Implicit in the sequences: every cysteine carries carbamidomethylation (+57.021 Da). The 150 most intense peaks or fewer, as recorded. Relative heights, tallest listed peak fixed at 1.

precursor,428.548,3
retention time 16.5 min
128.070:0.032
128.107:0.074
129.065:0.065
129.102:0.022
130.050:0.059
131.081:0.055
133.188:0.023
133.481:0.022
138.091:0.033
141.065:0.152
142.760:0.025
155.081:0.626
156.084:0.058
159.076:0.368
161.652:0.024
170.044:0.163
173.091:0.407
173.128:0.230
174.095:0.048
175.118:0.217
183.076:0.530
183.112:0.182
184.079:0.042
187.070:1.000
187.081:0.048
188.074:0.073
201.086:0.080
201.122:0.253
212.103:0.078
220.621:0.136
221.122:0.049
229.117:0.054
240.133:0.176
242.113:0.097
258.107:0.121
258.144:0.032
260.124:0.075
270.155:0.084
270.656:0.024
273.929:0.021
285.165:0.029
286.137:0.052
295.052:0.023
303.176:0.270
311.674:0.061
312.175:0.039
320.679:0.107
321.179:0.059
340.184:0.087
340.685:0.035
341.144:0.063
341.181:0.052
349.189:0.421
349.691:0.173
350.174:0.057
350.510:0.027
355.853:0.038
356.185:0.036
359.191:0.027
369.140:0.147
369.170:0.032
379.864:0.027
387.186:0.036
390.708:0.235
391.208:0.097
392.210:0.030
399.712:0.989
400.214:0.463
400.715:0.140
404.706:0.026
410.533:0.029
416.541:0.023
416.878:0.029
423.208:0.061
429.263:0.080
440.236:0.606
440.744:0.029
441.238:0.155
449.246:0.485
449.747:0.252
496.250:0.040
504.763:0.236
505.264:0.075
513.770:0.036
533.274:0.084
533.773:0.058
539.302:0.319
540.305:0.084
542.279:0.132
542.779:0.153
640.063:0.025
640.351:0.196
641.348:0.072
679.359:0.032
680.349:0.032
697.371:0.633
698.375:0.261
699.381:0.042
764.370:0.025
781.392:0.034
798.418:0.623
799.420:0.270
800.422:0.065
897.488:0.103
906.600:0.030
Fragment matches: 175.118 is y1 +R | 303.176 is y2 +Q | 440.236 is y3 +H | 220.621 is y3++ | 539.302 is y4 +V | 270.155 is y4++ | 640.351 is y5 +T | 320.679 is y5++ | 697.371 is y6 +G | 349.189 is y6++ | 798.418 is y7 +T | 399.712 is y7++ | 897.488 is y8 +V | 449.246 is y8++ | 513.770 is y9++ +E | 542.279 is y10++ +G | 201.086 is b2 +EA | 258.107 is b3 +G | 285.165 is y2-H2O | 423.208 is y3-NH3 | 311.674 is y5-H2O++ | 679.359 is y6-H2O | 680.349 is y6-NH3 | 340.184 is y6-H2O++ | 781.392 is y7-NH3 | 390.708 is y7-H2O++ | 504.763 is y9-H2O++ | 533.274 is y10-H2O++ | 183.076 is b2-H2O | 369.140 is b4-H2O | 173.091 is a2 | 129.065 is int AG | 131.081 is int TG-CO | 141.065 is int TG-H2O | 159.076 is int TG | 173.128 is int VT-CO | 183.112 is int VT-H2O | 187.070 is int GE | 201.122 is int VT | 229.117 is int EV | 240.133 is int VTG-H2O | 242.113 is int TGT-H2O | 258.144 is int VTG | 260.124 is int TGT | 286.137 is int GEV | 359.191 is int VTGT | 387.186 is int GEVT | 174.095 is a2 isotope | 184.079 is b2-H2O isotope | 188.074 is int GE isotope | 221.122 is y3++ isotope | 270.656 is y4++ isotope | 312.175 is y5-H2O++ isotope | 321.179 is y5++ isotope | 340.685 is y6-H2O++ isotope | 349.691 is y6++ isotope | 391.208 is y7-H2O++ isotope | 400.214 is y7++ isotope | 400.715 is y7++ 2nd isotope | 441.238 is y3 isotope | 449.747 is y8++ isotope | 505.264 is y9-H2O++ isotope | 533.773 is y10-H2O++ isotope | 540.305 is y4 isotope | 542.779 is y10++ isotope | 698.375 is y6 isotope | 699.381 is y6 2nd isotope | 799.420 is y7 isotope | 800.422 is y7 2nd isotope
Candidate: EAGEVTGTVHQR
Confidence: firm, 99%
Share of listed intensity explained: 86%; Cleavages seen: 10 of 11; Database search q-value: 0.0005; Species: Nitrososphaera viennensis; Precursor neutral mass: 1282.622 Da; Order not shown by the fragments: E1-A2

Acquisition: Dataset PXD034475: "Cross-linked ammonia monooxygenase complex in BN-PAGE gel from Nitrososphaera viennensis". Origin (species): Nitrososphaera viennensis EN76. Sample conditions: strain: EN76; material: membrane protein complex (ammonia monooxygenase band); treatment: DSSO cross-linking; medium: freshwater medium with ammonium chloride and pyruvate, continuous culture; extract: DDM membrane extract, BN-PAGE band 7. Digestion enzyme: trypsin. Run on Q Exactive HF, fragmented with HCD.